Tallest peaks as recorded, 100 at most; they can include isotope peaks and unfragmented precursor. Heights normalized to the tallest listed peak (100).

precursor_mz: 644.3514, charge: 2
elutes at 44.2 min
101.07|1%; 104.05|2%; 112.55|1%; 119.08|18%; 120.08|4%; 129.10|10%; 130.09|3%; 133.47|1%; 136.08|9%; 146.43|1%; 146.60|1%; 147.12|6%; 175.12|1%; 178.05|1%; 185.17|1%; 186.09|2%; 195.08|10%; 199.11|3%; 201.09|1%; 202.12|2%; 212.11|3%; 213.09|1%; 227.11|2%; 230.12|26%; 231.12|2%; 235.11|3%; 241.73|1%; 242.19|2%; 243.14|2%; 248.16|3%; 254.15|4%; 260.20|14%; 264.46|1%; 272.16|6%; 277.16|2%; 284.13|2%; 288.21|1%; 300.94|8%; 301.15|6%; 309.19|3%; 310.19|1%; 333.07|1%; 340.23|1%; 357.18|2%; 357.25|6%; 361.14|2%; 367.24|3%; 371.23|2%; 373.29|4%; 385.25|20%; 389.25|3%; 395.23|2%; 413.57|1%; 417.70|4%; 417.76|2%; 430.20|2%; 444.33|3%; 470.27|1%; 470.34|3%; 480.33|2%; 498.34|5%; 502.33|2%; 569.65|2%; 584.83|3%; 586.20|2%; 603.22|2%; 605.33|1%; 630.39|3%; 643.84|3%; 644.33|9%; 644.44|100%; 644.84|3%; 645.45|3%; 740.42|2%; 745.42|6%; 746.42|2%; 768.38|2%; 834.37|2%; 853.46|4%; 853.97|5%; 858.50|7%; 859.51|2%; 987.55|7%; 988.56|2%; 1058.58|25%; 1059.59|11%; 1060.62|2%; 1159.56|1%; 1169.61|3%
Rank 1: TQAELDQLELK
Est. probability: 0.99
Mods: none
Intensity explained: 35%
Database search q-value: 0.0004
Observed mass: 1286.688 Da
Stretches of unproven order: T1-Q2, L8-E9
Marked peaks: 101.07 imm(Q), 129.10 y1-18, 130.09 y1-17, 147.12 y1, 202.12 a2, 212.11 b2-18, 213.09 b2-17, 230.12 b2, 231.12 b2 M+1, 242.19 y2-18, 260.20 y2, 284.13 b3-17, 301.15 b3, 357.18 internal LDQ, 371.23 y3-18, 430.20 b4, 470.27 internal LDQL, 502.33 y4, 584.83 y10-18^2, 630.39 y5, 745.42 y6, 746.42 y6 M+1, 858.50 y7, 859.51 y7 M+1, 987.55 y8, 988.56 y8 M+1, 1058.58 y9, 1059.59 y9 M+1, 1169.61 y10-17

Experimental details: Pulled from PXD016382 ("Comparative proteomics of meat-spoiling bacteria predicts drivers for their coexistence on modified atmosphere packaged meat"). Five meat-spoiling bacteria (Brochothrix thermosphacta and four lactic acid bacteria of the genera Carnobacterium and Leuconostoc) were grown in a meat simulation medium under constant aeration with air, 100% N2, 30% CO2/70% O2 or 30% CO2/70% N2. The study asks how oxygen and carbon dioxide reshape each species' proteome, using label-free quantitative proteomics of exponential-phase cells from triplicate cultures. Conditions of this sample: material: bacterial cells; medium: meat simulation medium; time: exponential growth phase. The proteins had been digested by trypsin. These are HCD spectra acquired on Q Exactive HF-X.